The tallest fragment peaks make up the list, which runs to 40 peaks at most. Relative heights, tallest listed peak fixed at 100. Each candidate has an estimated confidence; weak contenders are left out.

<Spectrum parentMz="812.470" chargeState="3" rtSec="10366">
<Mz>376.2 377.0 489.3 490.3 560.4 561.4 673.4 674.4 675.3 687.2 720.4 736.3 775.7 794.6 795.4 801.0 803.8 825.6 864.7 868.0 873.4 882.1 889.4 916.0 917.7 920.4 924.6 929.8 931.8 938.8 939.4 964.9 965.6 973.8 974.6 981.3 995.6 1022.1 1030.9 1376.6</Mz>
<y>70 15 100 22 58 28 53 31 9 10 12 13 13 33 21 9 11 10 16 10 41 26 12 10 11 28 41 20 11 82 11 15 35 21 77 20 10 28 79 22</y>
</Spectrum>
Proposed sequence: VHAELADVLTEAVVDSILAIK[+229.1629] (prob. 0.90)
PTMs: a TMT 6/10/11-plex tag on K21
Molecular formula: C107[13C]4H188N25[15N]O34
Calculated monoisotopic mass: 2434.3886 Da
Intensity explained: 59%
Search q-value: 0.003
Protein match: T-complex protein 1 subunit zeta (CCT6A, P40227)
Protein positions: 160-180
Precursor neutral mass: 2434.388 Da
Marked peaks:
| m/z | ion |
|---|---|
| 376.2 | y1 |
| 377.0 | y1 13C |
| 489.3 | y2 |
| 490.3 | y2 13C |
| 560.4 | y3 |
| 561.4 | y3 13C |
| 673.4 | y4 |
| 674.4 | y4 13C |
| 736.3 | b7 |
| 801.0 | y13²⁺ |
| 825.6 | b16²⁺ |
| 873.4 | y6 |
| 882.1 | b17²⁺ |
| 938.8 | b18²⁺ |
| 964.9 | b19-H2O²⁺ |
| 973.8 | b19²⁺ |
| 1030.9 | b20²⁺ |

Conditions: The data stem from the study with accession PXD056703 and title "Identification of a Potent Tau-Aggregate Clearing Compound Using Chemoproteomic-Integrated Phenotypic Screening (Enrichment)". Sample origin: Homo sapiens. Chemoproteomic target identification for a tau-aggregate clearing compound: SH-SY5Y cells were treated with photoaffinity/alkyne probe compounds with or without excess competitor compound, and probe-labelled proteins were enriched and quantified by TMT multiplexing. The study aims to find the protein targets (e.g. ER thioredoxin-domain proteins) that mediate tau aggregate clearance. Experimental condition: strain: SH-SY5Y; material: cell lysate; extract: streptavidin enrichment of probe-labelled proteins. The proteins had been digested by trypsin. Acquisition details: instrument Orbitrap Fusion Lumos, fragmentation CID. Expect fragment mass errors of up to 0.5 m/z.